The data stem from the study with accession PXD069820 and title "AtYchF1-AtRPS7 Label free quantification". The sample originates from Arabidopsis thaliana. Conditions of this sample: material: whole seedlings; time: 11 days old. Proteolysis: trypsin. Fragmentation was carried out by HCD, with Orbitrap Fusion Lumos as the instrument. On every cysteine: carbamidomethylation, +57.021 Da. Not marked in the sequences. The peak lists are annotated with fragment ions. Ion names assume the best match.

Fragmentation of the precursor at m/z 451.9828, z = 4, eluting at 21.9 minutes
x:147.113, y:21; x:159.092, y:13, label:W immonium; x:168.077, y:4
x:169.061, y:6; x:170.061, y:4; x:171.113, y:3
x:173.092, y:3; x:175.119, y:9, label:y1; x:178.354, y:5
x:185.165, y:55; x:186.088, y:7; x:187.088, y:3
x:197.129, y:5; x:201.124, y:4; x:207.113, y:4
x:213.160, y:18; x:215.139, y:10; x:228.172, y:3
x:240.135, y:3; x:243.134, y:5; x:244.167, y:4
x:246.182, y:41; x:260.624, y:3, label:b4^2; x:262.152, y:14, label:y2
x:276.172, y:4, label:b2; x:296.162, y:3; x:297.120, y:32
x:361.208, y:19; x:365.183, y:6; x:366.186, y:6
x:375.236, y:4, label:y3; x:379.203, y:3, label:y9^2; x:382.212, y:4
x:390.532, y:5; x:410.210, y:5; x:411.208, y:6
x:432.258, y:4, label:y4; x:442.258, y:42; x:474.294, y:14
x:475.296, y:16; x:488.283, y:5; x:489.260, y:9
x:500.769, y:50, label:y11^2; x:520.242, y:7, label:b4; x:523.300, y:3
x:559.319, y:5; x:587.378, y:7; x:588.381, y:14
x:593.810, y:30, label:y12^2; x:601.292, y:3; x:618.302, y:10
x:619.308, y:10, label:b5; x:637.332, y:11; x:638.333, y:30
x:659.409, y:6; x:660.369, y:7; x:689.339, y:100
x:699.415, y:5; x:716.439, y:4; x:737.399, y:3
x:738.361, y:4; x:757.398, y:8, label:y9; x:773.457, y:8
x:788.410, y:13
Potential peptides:
1. FKEDVWSRPGGGGGISR: high
Modifications: none
Molecular formula: C79H121N25O24
Monoisotopic mass: 1803.9016 Da
Mass error: +0.3 ppm
Explained intensity: 21%
Backbone bonds with an ion: 9 of 16
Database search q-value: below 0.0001